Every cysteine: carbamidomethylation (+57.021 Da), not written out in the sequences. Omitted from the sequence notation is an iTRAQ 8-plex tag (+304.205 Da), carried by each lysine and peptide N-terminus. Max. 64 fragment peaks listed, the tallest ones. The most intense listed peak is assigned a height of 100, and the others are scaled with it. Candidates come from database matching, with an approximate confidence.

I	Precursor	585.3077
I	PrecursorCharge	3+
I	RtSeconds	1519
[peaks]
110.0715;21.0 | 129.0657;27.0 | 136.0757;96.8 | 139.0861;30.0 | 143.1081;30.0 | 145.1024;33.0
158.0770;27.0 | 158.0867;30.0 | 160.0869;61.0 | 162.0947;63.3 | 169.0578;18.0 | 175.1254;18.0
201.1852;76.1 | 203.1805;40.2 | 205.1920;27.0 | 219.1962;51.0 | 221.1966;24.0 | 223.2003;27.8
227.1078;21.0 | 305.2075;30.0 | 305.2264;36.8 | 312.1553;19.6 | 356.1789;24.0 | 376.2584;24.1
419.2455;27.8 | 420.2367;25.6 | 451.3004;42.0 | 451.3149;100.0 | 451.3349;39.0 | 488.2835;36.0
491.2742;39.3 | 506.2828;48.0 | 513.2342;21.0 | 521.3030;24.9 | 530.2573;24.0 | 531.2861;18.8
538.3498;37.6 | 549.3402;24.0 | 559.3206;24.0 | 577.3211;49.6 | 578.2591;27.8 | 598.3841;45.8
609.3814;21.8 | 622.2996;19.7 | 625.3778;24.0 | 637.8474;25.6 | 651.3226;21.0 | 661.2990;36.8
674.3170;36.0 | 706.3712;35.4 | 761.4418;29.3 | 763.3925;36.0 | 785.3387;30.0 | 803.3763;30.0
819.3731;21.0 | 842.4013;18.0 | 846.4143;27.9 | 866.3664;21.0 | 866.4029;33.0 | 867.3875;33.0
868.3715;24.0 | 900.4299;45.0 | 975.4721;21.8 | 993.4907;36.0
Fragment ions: 451.3149 is y1 +K | 598.3841 is y2 +F | 761.4418 is y3 +Y | 419.2455 is b1 +N | 506.2828 is b2 +S | 577.3211 is b3 +A | 706.3712 is b4 +E | 763.3925 is b5 +G | 993.4907 is b7 +TE | 488.2835 is b2-H2O | 559.3206 is b3-H2O | 846.4143 is b6-H2O | 975.4721 is b7-H2O | 549.3402 is a3 | 136.0757 is Imm-Y
Top candidate: NSAEGTEYFK (prob. 99%)
Modifications: only the fixed ones; Formula: C64[13C]14H120N18[15N]2O25; Theoretical neutral mass: 1752.9144 Da; Backbone bonds with an ion: 8 of 9; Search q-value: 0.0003; Protein: WASH complex subunit 4 (WASHC4, A0ABI7ZMX8); Species: Felis catus

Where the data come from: The sample was prepared from Felis catus. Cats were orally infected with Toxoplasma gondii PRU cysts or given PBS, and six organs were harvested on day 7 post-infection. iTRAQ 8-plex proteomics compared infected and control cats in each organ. Recorded for this sample: time: 7 days post-infection. Peptides were produced with trypsin as the protease. MS used: TripleTOF 5600.